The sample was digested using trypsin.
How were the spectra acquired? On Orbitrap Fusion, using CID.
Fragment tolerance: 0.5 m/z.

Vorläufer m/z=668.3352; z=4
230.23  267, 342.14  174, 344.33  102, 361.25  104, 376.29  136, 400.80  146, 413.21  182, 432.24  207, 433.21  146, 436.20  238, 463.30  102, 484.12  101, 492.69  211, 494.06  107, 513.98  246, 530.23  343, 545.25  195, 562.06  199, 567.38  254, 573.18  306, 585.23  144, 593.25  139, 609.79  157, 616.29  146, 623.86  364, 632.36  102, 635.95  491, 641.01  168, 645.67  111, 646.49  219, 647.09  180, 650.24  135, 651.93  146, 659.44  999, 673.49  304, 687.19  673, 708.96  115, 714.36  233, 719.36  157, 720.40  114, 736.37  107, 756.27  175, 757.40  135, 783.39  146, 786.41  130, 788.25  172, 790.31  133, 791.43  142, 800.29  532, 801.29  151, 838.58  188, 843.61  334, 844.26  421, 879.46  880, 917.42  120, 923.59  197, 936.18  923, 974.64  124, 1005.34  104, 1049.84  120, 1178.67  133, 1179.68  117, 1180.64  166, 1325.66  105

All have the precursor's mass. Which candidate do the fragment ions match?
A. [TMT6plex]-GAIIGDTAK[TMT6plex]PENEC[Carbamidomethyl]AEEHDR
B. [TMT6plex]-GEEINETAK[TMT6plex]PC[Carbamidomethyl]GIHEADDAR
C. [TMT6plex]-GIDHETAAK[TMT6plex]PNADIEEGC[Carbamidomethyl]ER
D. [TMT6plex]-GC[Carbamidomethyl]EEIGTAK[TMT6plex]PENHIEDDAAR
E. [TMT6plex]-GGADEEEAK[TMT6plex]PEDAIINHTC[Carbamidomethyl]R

Option E, [TMT6plex]-GGADEEEAK[TMT6plex]PEDAIINHTC[Carbamidomethyl]R. Matched b and y ions: 2 for A, 6 for B, 10 for C, 4 for D and 22 for E.

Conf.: 99%
Fragment annotation: b5 = 659.44, b14^2+ = 936.18, b13^2+ = 879.46, y5 = 687.19, y6 = 800.29, b12^2+ = 844.26, b4 = 530.23, y4 = 573.18, b9^2+ = 673.49, y3 = 436.20, y8^2+ = 492.69, b6 = 788.25, y6 isotope = 801.29, y6^2+ = 400.80, b11^2+ = 786.41, b7 = 917.42, y11 = 1325.66, y5^2+ or b2 = 344.33